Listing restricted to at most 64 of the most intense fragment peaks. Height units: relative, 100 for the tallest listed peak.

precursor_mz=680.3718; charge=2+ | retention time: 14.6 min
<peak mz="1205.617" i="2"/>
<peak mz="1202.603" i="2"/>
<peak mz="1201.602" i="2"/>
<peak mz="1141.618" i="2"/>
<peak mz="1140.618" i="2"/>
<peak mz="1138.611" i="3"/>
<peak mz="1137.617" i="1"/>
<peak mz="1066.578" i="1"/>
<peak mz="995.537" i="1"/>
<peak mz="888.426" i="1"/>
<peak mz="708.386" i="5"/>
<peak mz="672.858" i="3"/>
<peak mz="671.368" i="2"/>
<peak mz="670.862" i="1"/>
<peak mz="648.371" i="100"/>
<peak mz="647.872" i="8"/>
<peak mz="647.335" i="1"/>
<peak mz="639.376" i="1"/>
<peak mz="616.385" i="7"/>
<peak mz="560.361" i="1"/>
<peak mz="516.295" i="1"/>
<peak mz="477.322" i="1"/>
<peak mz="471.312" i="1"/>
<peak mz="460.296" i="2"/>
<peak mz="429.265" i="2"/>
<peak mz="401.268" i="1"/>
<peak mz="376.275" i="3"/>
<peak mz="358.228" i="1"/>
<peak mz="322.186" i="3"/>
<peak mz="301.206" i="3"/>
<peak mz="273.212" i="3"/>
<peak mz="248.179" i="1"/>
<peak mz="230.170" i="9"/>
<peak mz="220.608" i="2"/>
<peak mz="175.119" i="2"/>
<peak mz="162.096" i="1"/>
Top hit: (+229.16)-AGASGYM(+15.99)TK(+229.16) 0.90
Chemical formula: C53[13C]8H100N12[15N]2O18S | Theoretical neutral mass: 1358.7270 Da | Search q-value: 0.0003 | Organism: Oceanidesulfovibrio marinus | Order taken from the database: G5-M7
What each peak is: tag ion at 230.170, a1 at 273.212, b1 at 301.206, b2 at 358.228, y1 at 376.275, a3 at 401.268, b3 at 429.265, y2-NH3 at 460.296, y2 at 477.322, b4 at 516.295, y3-CH4SO at 560.361, parent-CH4SO²⁺ at 648.371, parent-H2O²⁺ at 671.368, y8-CH4SO at 995.537

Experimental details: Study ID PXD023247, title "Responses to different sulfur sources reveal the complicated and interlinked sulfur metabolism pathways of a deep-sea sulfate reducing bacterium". Sample source (organism): Oceanidesulfovibrio marinus. Recorded for this sample: run type: fraction series; strain: CS1; material: cells. The sample was digested using trypsin. The peptide ions were fragmented by HCD; the mass spectrometer was Q Exactive Plus.